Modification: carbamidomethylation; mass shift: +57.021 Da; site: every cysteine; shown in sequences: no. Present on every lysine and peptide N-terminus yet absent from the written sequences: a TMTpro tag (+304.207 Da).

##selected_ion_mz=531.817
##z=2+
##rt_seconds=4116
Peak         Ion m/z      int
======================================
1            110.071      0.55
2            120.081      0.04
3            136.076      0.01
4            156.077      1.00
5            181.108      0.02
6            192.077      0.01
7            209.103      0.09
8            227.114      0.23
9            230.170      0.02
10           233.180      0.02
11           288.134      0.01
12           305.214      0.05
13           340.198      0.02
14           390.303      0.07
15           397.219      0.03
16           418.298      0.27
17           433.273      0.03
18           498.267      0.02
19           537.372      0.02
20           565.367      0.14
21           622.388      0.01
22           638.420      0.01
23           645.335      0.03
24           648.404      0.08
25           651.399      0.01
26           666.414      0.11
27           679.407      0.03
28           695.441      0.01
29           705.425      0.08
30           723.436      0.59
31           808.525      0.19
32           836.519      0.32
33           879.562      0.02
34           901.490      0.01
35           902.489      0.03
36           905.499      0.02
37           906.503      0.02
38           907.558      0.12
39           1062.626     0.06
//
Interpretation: LFTGLAH
Certainty: almost certain
Alternatives: none close
Modified residues: only the fixed ones | Elemental formula: C44[13C]7H80N10[15N]2O12 | Calculated monoisotopic mass: 1061.6194 Da | Explained intensity: 94% | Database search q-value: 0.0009 | From protein: Lambda-crystallin homolog (Cryl1, Q811X6) | Protein positions: 131-137 | Protein's organism: Rattus norvegicus | Observed mass: 1061.619 Da | Specificity: one end was not made by the enzyme | Stretches of unproven order: none
Peak labels: 110.071 = H immonium; 120.081 = F immonium; 156.077 = y1; 209.103 = y2-18; 227.114 = y2; 305.214 = intact tag; 340.198 = y3; 390.303 = a1; 397.219 = y4; 418.298 = b1; 498.267 = y5; 537.372 = a2; 565.367 = b2; 638.420 = a3; 645.335 = y6; 648.404 = b3-18; 666.414 = b3; 695.441 = a4; 705.425 = b4-18; 723.436 = b4; 808.525 = a5; 836.519 = b5; 879.562 = a6; 907.558 = b6; 1062.626 = prec

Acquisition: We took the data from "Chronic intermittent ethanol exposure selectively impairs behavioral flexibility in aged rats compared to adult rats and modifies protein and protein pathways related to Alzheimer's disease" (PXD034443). Taxon: Rattus norvegicus. The digesting enzyme was trypsin. Instrument = Q Exactive HF.